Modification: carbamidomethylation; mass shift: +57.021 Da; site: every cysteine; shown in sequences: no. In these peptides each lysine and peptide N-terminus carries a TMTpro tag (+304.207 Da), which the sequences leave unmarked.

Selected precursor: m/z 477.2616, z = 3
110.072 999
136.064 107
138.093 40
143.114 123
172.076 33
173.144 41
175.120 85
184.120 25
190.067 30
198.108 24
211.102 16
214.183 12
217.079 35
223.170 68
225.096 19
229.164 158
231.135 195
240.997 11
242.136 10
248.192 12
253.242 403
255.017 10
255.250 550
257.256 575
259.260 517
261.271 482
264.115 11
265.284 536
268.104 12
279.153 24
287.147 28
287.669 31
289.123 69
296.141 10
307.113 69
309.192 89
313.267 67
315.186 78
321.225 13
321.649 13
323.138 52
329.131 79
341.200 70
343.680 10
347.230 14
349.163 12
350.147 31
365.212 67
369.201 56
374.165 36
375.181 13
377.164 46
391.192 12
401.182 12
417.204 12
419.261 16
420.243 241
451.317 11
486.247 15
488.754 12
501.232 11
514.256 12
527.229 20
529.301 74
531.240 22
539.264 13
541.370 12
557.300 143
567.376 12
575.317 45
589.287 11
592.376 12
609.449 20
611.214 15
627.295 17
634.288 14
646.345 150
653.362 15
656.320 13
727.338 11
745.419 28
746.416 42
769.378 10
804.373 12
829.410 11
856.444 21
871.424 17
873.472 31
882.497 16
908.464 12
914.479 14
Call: DHQVAALSER
Assignment confidence: confident
Mods: only the fixed ones
Formula: C54[13C]7H101N17[15N]2O20
Precursor error: -1.1 ppm
Matched intensity: 26%
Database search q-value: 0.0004
Protein: E3 ubiquitin-protein ligase Midline-1 (Mid1, G3HV95)
Residues: 206-215
Taxon: Cricetulus griseus
Observed mass: 1428.763 Da
Fragment assignments: imm H at 110.07, y1 at 175.12, b2++ at 279.15, y3-NH3 at 374.17, y3 at 391.19, b1 at 420.24, a2 at 529.30, b2 at 557.30, y5 at 575.32, y6 at 646.35, y7 at 745.42, y8-NH3 at 856.44, y8 at 873.47

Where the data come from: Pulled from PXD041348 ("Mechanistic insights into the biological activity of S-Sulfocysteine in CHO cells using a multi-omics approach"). The sample comes from Cricetulus griseus. Recorded for this sample: run type: fraction series; strain: CHO-K1 GS; material: cells; extract: tryptic peptides, high pH reversed-phase fraction; fraction: fraction 1. Proteolysis: trypsin. Acquired on timsTOF Pro.